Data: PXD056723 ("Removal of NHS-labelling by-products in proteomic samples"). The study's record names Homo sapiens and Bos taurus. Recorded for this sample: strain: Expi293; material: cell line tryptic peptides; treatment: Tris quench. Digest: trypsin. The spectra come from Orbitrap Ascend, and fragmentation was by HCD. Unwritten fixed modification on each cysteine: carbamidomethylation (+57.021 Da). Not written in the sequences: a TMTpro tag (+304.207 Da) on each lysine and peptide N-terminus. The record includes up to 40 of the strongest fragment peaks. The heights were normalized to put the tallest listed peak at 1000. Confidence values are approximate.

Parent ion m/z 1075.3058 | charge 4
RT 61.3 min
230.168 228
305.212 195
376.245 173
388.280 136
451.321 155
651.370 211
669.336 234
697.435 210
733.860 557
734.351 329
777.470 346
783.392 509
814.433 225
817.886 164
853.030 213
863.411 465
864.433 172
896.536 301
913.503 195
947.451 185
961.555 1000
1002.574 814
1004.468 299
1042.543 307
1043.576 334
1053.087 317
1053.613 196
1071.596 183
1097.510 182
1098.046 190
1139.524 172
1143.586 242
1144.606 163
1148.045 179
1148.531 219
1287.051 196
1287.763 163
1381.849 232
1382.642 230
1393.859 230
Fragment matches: y1 +K 451.321; y5 777.470; y7 +PS 961.555; y8 +K 1393.859; y8++ 697.435; y11++ +PTI 853.030; y12++ +S 896.536; y14++ +PD 1002.574; y15++ +T 1053.087; b1 +A 376.245; b3 +FQ 651.370; b4 +Y 814.433; b5 +V 913.503; b6 +E 1042.543; b7 +T 1143.586; b9++ +HG 669.336; b10++ +E 733.860; b11++ +V 783.392; b12++ +C 863.411; b14++ +PA 947.451; b15++ +N 1004.468; b16++ +W 1097.510; b17++ +T 1148.045; b17-NH3++ 1139.524; whole tag 305.212
Leading candidate: AFQYVETHGEVCPANWTPDSPTIKPSPAASK, 99%
Elemental formula: C175[13C]21H300N42[15N]6O57S
Explained intensity: 72%
Source protein: Thioredoxin-dependent peroxide reductase, mitochondrial (PRDX3, P30048)
Protein positions: 218-248